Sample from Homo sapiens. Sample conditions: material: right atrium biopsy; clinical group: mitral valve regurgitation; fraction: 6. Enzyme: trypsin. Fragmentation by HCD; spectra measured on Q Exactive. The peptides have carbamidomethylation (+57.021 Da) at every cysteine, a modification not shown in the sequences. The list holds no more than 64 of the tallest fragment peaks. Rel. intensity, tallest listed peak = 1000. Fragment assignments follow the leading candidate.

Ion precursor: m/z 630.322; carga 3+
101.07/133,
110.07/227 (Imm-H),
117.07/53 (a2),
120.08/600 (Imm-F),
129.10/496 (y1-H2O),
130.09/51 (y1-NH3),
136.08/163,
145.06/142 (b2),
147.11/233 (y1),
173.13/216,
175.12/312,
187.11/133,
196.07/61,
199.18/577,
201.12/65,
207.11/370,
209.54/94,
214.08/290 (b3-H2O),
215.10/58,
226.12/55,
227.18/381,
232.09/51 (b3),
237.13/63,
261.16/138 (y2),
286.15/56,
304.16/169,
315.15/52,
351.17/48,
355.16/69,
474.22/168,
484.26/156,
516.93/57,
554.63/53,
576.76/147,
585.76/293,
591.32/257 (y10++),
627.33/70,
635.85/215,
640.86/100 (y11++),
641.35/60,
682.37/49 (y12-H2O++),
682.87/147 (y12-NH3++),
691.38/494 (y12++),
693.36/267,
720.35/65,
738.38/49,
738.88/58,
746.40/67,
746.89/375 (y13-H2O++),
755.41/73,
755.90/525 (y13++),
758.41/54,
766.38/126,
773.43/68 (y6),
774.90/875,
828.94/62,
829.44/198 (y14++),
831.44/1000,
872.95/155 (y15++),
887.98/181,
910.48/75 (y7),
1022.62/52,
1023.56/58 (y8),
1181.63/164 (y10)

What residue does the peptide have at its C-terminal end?
K, lysine.

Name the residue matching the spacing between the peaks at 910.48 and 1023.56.
Observed difference: 113.08. Matching residue: leucine or isoleucine (L/I). Residue mass: 113.08.

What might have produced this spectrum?
GSSFQ[+0.9840]TVSALHRENLNK [99%]